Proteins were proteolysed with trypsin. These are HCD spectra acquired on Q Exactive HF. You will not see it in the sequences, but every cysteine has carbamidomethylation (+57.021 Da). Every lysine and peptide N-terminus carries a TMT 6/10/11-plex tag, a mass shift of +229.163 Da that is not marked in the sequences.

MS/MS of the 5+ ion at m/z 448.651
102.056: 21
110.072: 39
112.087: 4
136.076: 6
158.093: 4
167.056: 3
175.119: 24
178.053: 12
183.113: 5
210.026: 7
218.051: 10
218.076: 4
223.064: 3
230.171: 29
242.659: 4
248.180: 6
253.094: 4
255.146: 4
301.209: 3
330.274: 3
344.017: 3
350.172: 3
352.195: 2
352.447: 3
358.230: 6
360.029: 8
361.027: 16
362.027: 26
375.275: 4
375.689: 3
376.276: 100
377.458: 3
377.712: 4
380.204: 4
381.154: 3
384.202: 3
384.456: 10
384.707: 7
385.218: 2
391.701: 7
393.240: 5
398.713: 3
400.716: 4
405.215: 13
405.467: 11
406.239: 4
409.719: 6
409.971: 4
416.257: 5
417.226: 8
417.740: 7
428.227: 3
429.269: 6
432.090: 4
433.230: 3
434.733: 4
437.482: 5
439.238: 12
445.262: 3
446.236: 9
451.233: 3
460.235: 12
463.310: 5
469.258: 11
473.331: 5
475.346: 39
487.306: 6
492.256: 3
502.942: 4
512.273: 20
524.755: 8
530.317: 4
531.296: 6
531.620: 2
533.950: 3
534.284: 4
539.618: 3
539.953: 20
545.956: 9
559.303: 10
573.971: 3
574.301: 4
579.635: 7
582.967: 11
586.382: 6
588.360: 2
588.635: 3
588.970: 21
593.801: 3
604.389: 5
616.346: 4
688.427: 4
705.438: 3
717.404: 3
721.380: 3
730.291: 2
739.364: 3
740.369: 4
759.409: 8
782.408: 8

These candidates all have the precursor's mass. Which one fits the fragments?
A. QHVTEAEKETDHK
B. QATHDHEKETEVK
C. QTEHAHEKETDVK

B, i.e. QATHDHEKETEVK. Matched b and y ions stand at 2 for A, 17 for B and 6 for C.

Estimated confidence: near certain, 99%
Marked peaks: 102.056 is imm. E, 110.072 is imm. H, 230.171 is tag ion, 350.172 is b7 3+, 358.230 is b1, 376.276 is y1, 391.701 is b5 2+, 417.740 is y5 2+, 429.269 is b2, 451.233 is b6-H2O 2+, 460.235 is b6 2+, 469.258 is b8 3+, 475.346 is y2, 512.273 is b9 3+, 524.755 is b7 2+, 530.317 is b3, 545.956 is b10 3+, 586.382 is y3-H2O, 588.360 is internal-KET, 588.970 is b11 3+, 604.389 is y3, 705.438 is y4, 717.404 is internal-EKET, 782.408 is b5